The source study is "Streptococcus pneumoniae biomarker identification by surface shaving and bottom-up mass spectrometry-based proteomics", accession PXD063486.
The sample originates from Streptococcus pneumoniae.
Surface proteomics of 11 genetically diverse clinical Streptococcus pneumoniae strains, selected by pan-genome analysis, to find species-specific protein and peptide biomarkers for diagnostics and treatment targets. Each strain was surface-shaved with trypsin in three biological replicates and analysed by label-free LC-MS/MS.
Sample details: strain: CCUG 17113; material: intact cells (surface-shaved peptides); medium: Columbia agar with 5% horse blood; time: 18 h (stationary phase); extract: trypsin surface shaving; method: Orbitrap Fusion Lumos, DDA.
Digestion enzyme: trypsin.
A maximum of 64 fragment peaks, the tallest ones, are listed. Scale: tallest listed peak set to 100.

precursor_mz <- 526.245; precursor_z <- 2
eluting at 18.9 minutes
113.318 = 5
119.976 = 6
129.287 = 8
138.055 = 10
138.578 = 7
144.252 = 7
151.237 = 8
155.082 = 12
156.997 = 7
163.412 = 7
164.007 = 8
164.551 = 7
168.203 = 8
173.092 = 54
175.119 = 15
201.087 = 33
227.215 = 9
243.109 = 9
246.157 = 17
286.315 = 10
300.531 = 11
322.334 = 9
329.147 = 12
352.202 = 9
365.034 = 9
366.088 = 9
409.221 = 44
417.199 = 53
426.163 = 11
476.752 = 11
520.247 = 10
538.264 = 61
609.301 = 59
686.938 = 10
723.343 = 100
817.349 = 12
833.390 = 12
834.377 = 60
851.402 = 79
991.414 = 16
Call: AEQNAEYAR (99%)
Modified residues: none | Formula: C43H66N14O17 | Theoretical neutral mass: 1050.4730 Da | Explained intensity: 75% | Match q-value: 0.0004 | From protein: Translation initiation factor IF-2 (infB, Q97S57) | Observed mass: 1050.475 Da
Identified fragments: 173.092 -> a2 | 175.119 -> y1 | 201.087 -> b2 | 243.109 -> internal QN | 246.157 -> y2 | 329.147 -> b3 | 409.221 -> y3 | 417.199 -> y7-H2O++ | 426.163 -> b4-NH3 | 520.247 -> y4-H2O | 538.264 -> y4 | 609.301 -> y5 | 723.343 -> y6 | 833.390 -> y7-H2O | 834.377 -> y7-NH3 | 851.402 -> y7